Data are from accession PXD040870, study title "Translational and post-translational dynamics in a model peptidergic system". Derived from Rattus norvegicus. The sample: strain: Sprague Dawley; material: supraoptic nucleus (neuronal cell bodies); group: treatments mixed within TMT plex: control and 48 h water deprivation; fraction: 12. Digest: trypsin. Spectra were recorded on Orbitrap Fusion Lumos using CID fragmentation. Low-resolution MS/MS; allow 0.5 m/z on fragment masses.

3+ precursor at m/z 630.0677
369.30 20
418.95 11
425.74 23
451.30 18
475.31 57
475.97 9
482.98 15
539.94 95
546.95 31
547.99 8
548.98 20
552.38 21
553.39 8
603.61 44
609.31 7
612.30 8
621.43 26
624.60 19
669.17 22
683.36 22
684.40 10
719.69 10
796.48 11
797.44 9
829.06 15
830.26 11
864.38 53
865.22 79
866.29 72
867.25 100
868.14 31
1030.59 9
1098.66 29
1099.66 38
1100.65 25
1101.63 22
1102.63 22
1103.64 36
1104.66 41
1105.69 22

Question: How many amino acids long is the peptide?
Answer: Length: 8 residues.

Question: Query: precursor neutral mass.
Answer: Neutral mass: 1887.181 Da; formula: (m/z − 1.00728) × 3.

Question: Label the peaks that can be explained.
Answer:
mz,ion
451.30,y1
552.38,y2
683.36,y3
796.48,y4
369.30,b1^2
418.95,b2^2
482.98,b3^2
546.95,b4^2
603.61,b5^2
669.17,b6^2
719.69,b7^2
553.39,y2 M+1
684.40,y3 M+1

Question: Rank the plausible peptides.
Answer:
1) [TMTpro]-K[TMTpro]VQQLMTK[TMTpro] (confident, 99%)

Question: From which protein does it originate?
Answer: Eukaryotic translation initiation factor 4 gamma, 3 (Eif4g3, A0A8I6A378), residues 1198 to 1205 (not unique: other genes encoding it, 1).